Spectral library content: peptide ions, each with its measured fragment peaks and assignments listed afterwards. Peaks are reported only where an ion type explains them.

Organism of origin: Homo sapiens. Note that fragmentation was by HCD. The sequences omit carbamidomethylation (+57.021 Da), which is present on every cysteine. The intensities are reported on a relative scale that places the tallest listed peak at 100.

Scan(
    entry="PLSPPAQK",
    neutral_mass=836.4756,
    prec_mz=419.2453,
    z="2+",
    mz_values=[129.103, 130.087, 141.103, 147.113, 157.097, 167.082, 169.098, 173.129, 183.150, 185.092, 195.113, 201.124, 211.145, 257.162, 258.144, 264.135, 266.150, 270.661, 275.172, 280.167, 282.143, 297.157, 298.178, 305.171, 346.211, 353.182, 394.209, 395.228, 410.240, 425.251, 426.235, 443.262, 540.315, 563.318, 609.338, 627.347, 691.384, 722.417, 740.431, 837.483],
    intensity_values=[11, 6, 1, 8, 11, 2, 3, 1, 100, 8, 3, 6, 41, 5, 9, 8, 7, 3, 7, 1, 5, 7, 15, 6, 4, 5, 10, 3, 3, 1, 3, 32, 87, 3, 9, 86, 1, 4, 22, 1],
    label=["y1-H2O+", "y1-NH3+", "int PA-CO", "y1+", "int SP-CO", "int SP-H2O", "int PA", "int LS-CO", "a2+", "int SP", "int PP", "int LS", "b2+", "y2-H2O+", "y2-NH3+", "int SPP-H2O", "int PPA", "y5++", "y2+", "b3-H2O+", "int SPP", "int PAQ", "b3+", "y6-H2O++", "y3+", "int SPPA", "int PPAQ", "b4+", "parent-H2O++", "y4-H2O+", "y4-NH3+", "y4+", "y5+", "b6+", "y6-H2O+", "y6+", "b7+", "y7-H2O+", "y7+", "parent+"]
)
Posterior probability: 0.99

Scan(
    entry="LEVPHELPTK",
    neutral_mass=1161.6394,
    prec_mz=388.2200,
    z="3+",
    mz_values=[110.072, 129.103, 130.087, 147.113, 169.133, 197.129, 199.107, 207.123, 211.146, 215.139, 235.120, 243.134, 248.161, 327.205, 344.179, 345.213, 362.704, 364.160, 402.224, 411.230, 458.298, 460.769, 477.243, 516.283, 569.329, 587.342, 724.406, 821.453],
    intensity_values=[20, 50, 25, 27, 5, 9, 5, 6, 4, 36, 43, 21, 6, 5, 4, 34, 63, 10, 6, 100, 7, 6, 19, 17, 11, 21, 22, 12],
    label=["H immonium", "y1-H2O+", "y1-NH3+", "y1+", "int VP-CO", "int VP", "int PT", "int PH-CO", "int LP", "a2+", "int PH", "b2+", "y2+", "y3-H2O+", "b6-H2O++", "y3+", "y6++", "int PHE", "y7-H2O++", "y7++", "y4+", "y8++", "int PHEL", "y9-H2O++", "y5-H2O+", "y5+", "y6+", "y7+"]
)
Posterior probability: 0.99

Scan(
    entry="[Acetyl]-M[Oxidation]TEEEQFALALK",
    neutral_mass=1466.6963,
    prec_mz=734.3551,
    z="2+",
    mz_values=[120.081, 129.102, 130.086, 147.113, 162.058, 190.053, 203.102, 213.087, 227.102, 231.098, 256.164, 259.093, 260.197, 273.090, 291.100, 331.234, 342.127, 360.140, 402.132, 420.139, 444.316, 489.180, 515.354, 531.178, 660.217, 662.422, 773.451, 790.487, 901.517, 919.526, 935.342, 953.355, 1048.566, 1177.613, 1261.618, 1278.655],
    intensity_values=[3, 17, 13, 35, 4, 100, 18, 4, 3, 28, 3, 4, 29, 19, 14, 44, 5, 14, 29, 4, 23, 4, 26, 14, 5, 20, 12, 20, 5, 30, 7, 16, 60, 16, 4, 46],
    label=["F immonium", "y1-H2O+", "y1-NH3+", "y1+", "a1+", "b1+", "int TE-CO", "int TE-H2O", "b2-CH4SO+", "int TE", "int ALA", "int EE", "y2+", "b2-H2O+", "b2+", "y3+", "int TEE-H2O", "int TEE", "b3-H2O+", "b3+", "y4+", "int TEEE", "y5+", "b4-H2O+", "b5-H2O+", "y6+", "y7-NH3+", "y7+", "y8-H2O+", "y8+", "b7-H2O+", "b7+", "y9+", "y10+", "y11-NH3+", "y11+"]
)
Posterior probability: 0.99